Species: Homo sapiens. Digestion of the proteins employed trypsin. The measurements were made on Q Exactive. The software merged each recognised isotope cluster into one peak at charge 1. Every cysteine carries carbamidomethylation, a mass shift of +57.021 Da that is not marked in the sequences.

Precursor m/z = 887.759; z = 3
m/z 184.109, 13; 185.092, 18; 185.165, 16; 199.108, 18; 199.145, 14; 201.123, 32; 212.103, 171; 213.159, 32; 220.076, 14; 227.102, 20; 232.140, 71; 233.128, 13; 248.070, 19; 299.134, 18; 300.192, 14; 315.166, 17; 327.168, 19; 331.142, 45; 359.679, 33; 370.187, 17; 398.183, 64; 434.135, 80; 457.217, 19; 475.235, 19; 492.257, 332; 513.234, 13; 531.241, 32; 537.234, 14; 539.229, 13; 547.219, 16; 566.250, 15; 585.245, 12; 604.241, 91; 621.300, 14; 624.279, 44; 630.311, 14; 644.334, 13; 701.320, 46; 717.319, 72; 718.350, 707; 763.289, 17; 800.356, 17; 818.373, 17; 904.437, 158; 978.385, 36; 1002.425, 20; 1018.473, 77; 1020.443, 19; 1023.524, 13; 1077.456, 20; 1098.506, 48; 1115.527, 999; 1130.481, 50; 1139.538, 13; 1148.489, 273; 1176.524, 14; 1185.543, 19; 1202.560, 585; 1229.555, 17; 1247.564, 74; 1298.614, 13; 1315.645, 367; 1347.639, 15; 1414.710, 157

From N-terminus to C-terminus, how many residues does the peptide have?
A total of 25 residues.

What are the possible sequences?
1. AVCSGEITDSAGVVLSPNWPEPYGR: 0.98

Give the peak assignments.
| m/z | ion |
|---|---|
| 184.11 | internal-PN-CO |
| 185.09 | internal-SP |
| 185.17 | internal-VL-CO |
| 199.11 | internal-PE-CO |
| 199.15 | internal-VV |
| 201.12 | internal-LS |
| 212.10 | internal-PN |
| 213.16 | internal-VL |
| 220.08 | internal-CS-CO |
| 227.10 | internal-PE |
| 232.14 | y2 |
| 248.07 | internal-CS |
| 299.13 | internal-SPN |
| 300.19 | internal-VLS |
| 315.17 | internal-SAGV |
| 331.14 | b3 |
| 359.68 | y6^2 |
| 398.18 | internal-PNW |
| 434.14 | internal-CSGE |
| 475.24 | y4-NH3 |
| 492.26 | y4 |
| 604.24 | b6 |
| 621.30 | y5 |
| 624.28 | internal-PNWPE |
| 701.32 | y6-NH3 |
| 717.32 | b7 |
| 718.35 | y6 |
| 800.36 | b8-H2O |
| 818.37 | b8 |
| 904.44 | y7 |
| 1002.43 | b10-H2O |
| 1018.47 | y8 |
| 1098.51 | y9-NH3 |
| 1115.53 | y9 |
| 1130.48 | b12-H2O |
| 1148.49 | b12 |
| 1185.54 | y10-NH3 |
| 1202.56 | y10 |
| 1229.56 | b13-H2O |
| 1247.56 | b13 |
| 1298.61 | y11-NH3 |
| 1315.65 | y11 |
| 1414.71 | y12 |

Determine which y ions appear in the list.
y2, y4, y5, y6, y7, y8, y9, y10, y11 and y12.

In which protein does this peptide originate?
Seizure protein 6 homolog (SEZ6, Q53EL9), residues 591 to 615.

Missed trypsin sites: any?
Zero.

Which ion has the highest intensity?
The peak at m/z 1115.527 comes from y9, that is, the last 9 residues (PNWPEPYGR), charge 1+.